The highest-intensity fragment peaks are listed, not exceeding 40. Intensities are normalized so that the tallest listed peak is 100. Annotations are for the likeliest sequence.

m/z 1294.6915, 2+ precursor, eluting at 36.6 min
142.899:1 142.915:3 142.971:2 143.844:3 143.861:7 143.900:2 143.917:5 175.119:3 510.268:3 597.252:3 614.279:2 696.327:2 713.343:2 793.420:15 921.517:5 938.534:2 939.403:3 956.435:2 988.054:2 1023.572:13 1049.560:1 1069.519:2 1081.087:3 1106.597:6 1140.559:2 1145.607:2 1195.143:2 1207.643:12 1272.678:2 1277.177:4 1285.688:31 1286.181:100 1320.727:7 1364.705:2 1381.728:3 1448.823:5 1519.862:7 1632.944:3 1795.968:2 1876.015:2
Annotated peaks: y1 at 175.119, y4 at 510.268, y7 at 793.420, y8 at 921.517, y10 at 1106.597, y11 at 1207.643, y12 at 1320.727, y13 at 1448.823, y14 at 1519.862, y15 at 1632.944, y17 at 1876.015, y18^2+ at 988.054, y19^2+ at 1023.572, y20^2+ at 1081.087, y21^2+ at 1145.607, y22^2+ at 1195.143, b6 at 614.279, b7 at 713.343, b9 at 956.435, b10 at 1069.519, b11 at 1140.559, b13 at 1381.728, b17 at 1795.968, b6-NH3 at 597.252, b7-NH3 at 696.327, b9-NH3 at 939.403, b13-NH3 at 1364.705, p-H2O^2+ at 1285.688, p-NH3^2+ at 1286.181
Peptide call: QAVEDAVNEIAKITGQKPSVTYAR (confidence 0.99)
Elemental formula: C112H186N32O38
Monoisotopic mass: 2587.3606 Da
Precursor error: +3.0 ppm
Protein match: Large ribosomal subunit protein uL5 (rplE, B2UQM3)
Organism: Akkermansia muciniphila
Order taken from the database: Q1-A2, N8-E9, G15-Q16, P18-V20, T21-A23

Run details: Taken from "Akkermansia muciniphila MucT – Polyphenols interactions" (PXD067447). Sampled organism(s): Akkermansia muciniphila ATCC BAA-835. Sample details: strain: MucT (ATCC BAA-835); material: cells; medium: basal medium; treatment: vehicle control; time: 12 h. The peptides come from proteins digested with trypsin. Recorded with HCD fragmentation (instrument: Orbitrap Exploris 480).